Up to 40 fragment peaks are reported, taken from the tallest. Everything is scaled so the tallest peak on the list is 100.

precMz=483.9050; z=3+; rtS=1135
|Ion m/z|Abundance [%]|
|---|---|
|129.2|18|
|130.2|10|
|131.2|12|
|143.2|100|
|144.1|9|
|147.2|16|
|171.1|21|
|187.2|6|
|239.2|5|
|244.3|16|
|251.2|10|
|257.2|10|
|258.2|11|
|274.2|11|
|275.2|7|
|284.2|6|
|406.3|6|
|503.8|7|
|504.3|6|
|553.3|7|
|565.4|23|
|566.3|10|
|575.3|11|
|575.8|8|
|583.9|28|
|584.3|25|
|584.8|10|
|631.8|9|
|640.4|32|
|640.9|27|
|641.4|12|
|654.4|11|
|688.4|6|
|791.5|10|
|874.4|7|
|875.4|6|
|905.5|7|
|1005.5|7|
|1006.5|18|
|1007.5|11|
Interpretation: GILC(cam)TNHTFMQK
Reliability: confident
Modifications: carbamidomethylation on C4 | Calculated mass: 1448.6904 Da | Mass error: +1.9 ppm | Matched intensity: 52% | Bonds covered: 9 of 11 | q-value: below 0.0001 | Source protein: Putative [LysW]-L-2-aminoadipate/[LysW]-L-glutamate phosphate reductase (lysY, A9A1K6) | Measured neutral mass: 1448.693 Da
Peak annotations:
  143.2 a2
  147.2 y1
  171.1 b2
  257.2 y2-H2O
  258.2 y2-NH3
  284.2 b3
  406.3 y3
  503.8 y8 2+
  553.3 y4
  583.9 y9 2+
  640.4 y10 2+
  654.4 y5
  791.5 y6
  905.5 y7
  1006.5 y8
  1007.5 y8 isotope

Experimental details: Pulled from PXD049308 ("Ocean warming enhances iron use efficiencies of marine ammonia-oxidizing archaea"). Organism of origin: Nitrosopumilus maritimus SCM1. Proteolytic enzyme: trypsin. Data acquired on Orbitrap Fusion. Expect fragment mass errors of up to 0.5 m/z.